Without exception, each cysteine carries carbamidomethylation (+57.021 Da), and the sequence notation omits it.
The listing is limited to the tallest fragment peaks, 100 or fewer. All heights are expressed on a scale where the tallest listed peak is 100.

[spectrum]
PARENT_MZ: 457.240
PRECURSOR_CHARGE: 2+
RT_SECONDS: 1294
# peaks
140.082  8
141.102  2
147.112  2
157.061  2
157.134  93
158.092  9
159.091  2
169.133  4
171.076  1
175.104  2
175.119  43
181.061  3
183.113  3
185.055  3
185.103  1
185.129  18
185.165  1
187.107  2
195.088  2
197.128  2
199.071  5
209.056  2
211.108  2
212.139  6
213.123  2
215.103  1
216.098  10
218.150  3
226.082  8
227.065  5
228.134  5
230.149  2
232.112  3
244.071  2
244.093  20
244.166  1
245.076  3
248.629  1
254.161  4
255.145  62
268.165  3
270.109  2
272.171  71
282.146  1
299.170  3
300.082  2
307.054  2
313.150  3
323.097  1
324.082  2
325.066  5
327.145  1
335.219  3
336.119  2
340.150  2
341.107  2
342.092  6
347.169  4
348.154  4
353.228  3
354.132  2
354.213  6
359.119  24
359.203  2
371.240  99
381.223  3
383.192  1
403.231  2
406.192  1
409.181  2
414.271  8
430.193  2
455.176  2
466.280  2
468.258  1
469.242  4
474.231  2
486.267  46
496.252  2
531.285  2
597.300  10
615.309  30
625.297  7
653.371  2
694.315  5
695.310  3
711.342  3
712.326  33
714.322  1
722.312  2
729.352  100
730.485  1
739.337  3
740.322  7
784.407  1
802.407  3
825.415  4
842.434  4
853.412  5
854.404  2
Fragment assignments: {"175.119": "y1 +R", "272.171": "y2 +P", "371.240": "y3 +V", "486.267": "y4 +D", "615.309": "y5 +E", "729.352": "y6 +N", "842.434": "y7 +L", "185.129": "b2 +AL", "299.170": "b3 +N", "158.092": "y1-NH3", "254.161": "y2-H2O", "255.145": "y2-NH3", "353.228": "y3-H2O", "354.213": "y3-NH3", "468.258": "y4-H2O", "469.242": "y4-NH3", "597.300": "y5-H2O", "711.342": "y6-H2O", "712.326": "y6-NH3", "825.415": "y7-NH3", "282.146": "b3-NH3", "157.134": "a2", "169.133": "internal-VP-CO", "187.107": "internal-DV-CO", "197.128": "internal-VP", "215.103": "internal-DV", "216.098": "internal-NE-CO", "226.082": "internal-NE-H2O", "227.065": "internal-ED-H2O", "228.134": "internal-LN", "244.093": "internal-NE", "245.076": "internal-ED", "341.107": "internal-NED-H2O", "359.119": "internal-NED"}
Match: ALNEDVPR (confidence 99%)
Molecular formula: C38H64N12O14
Calculated monoisotopic mass: 912.4665 Da
Share of listed intensity explained: 80%
Backbone bonds with an ion: 7 of 7
Organism: Madurella mycetomatis
Measured neutral mass: 912.465 Da
Order not fixed by the main ion series: none

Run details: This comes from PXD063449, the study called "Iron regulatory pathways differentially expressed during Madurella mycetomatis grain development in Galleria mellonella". organism=Madurella mycetomatis. Sample conditions: strain: MM55; material: mycelia; treatment: iron limitation; time: 7 days; medium: iron-deplete yeast nitrogen base with glucose and glutamine, pH 6.5; extract: SDS lysate, FASP tryptic digest. Digestion protease: trypsin. Acquisition details: instrument Q Exactive, fragmentation HCD.